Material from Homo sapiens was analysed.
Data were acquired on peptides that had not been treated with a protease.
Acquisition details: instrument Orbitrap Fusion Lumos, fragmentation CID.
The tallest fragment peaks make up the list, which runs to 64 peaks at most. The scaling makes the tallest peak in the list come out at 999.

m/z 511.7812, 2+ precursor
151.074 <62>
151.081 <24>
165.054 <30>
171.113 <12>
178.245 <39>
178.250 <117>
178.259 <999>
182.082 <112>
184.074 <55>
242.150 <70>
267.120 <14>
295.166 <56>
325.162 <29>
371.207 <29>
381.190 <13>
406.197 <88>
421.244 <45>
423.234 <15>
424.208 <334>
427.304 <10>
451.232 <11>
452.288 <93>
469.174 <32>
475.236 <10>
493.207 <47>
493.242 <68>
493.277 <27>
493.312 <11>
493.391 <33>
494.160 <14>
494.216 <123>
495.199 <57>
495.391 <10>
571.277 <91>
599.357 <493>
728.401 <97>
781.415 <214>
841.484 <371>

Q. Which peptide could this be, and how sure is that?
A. VAAPLFELY (prob. 0.99)

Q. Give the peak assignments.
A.
m/z 182.082: y1+
m/z 295.166: y2+
m/z 424.208: y3+
m/z 571.277: y4+
m/z 781.415: y6+
m/z 171.113: b2+
m/z 242.150: b3+
m/z 452.288: b5+
m/z 599.357: b6+
m/z 728.401: b7+
m/z 841.484: b8+
m/z 406.197: y3-H2O+

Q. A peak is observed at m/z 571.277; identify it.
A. The peak at m/z 571.277 belongs to y4+, i.e. the last 4 residues (FELY), charge 1+.